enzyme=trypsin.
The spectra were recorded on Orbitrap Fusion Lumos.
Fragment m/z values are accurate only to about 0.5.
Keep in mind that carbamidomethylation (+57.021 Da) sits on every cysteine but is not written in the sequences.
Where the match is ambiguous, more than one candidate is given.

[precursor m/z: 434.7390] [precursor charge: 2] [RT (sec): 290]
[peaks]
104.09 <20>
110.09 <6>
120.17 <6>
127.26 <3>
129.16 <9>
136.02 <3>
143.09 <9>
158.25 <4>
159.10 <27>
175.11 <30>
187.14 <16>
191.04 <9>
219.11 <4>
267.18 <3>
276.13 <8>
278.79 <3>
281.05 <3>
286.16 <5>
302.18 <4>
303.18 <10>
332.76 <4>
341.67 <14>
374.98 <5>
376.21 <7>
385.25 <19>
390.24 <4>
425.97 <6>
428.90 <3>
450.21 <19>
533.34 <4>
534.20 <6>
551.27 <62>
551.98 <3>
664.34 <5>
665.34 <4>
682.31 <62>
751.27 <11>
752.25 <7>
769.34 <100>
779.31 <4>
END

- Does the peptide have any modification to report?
  The answer is no.

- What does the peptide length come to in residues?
  Its length is 7 residues.

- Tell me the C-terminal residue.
  It is arginine (R).

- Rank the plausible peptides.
  VSMTFKR - 99%

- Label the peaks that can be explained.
  Imm-M at 104.09, Imm-F at 120.17, a2 at 159.10, y1 at 175.11, b2 at 187.14, y4++ at 276.13, y2-NH3 at 286.16, y2 at 303.18, y5++ at 341.67, y6++ at 385.25, y3 at 450.21, y4-H2O at 533.34, y4-NH3 at 534.20, y4 at 551.27, y5-H2O at 664.34, y5 at 682.31, y6-H2O at 751.27, y6 at 769.34

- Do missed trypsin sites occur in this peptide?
  1, on the C-terminal side of K6.

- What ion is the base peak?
  Ion: y6. m/z: 769.34. Corresponds to the last 6 residues (SMTFKR), charge 1+.